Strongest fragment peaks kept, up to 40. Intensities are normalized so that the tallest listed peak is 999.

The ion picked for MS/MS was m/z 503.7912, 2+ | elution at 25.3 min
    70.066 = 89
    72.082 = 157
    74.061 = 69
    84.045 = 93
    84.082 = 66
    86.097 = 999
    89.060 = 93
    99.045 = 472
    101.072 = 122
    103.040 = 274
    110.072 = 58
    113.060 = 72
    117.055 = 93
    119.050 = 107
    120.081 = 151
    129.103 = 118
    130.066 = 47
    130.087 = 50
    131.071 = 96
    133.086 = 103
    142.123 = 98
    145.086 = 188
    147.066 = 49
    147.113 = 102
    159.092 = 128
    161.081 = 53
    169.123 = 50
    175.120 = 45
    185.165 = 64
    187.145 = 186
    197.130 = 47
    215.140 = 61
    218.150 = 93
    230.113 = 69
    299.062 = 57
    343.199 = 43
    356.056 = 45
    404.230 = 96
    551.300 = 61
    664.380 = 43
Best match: ITQLFWAK
Confidence: 99%
Calculated mass: 1005.5648 Da | Bonds covered: 6 of 7 | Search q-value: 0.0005 | Protein: Lipoprotein (NITMOv2_0841, A0A0K2G8H7) | Protein positions: 105-112 | Precursor neutral mass: 1005.568 Da
Peaks accounted for:
74.061 → imm. T
84.045 → imm. Q-NH3
84.082 → imm. K-NH3
86.097 → imm. L/I
101.072 → imm. Q
120.081 → imm. F
129.103 → y1-H2O+
130.087 → y1-NH3+
147.113 → y1+
159.092 → imm. W
187.145 → a2+
197.130 → b2-H2O+
215.140 → b2+
218.150 → y2+
230.113 → internal-TQ
343.199 → b3+
404.230 → y3+
551.300 → y4+
664.380 → y5+

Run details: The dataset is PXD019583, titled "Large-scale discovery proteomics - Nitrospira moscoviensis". Material from Nitrospira moscoviensis was analysed. Experimental condition: strain: M-1; genome: NZ_CP011801.1; material: cells; medium: NOB mineral salts medium with nitrite; setting: membrane bioreactor, steady state; extract: membrane protein fraction (DDM solubilised). The peptides result from digestion with trypsin. The instrument used was Q Exactive.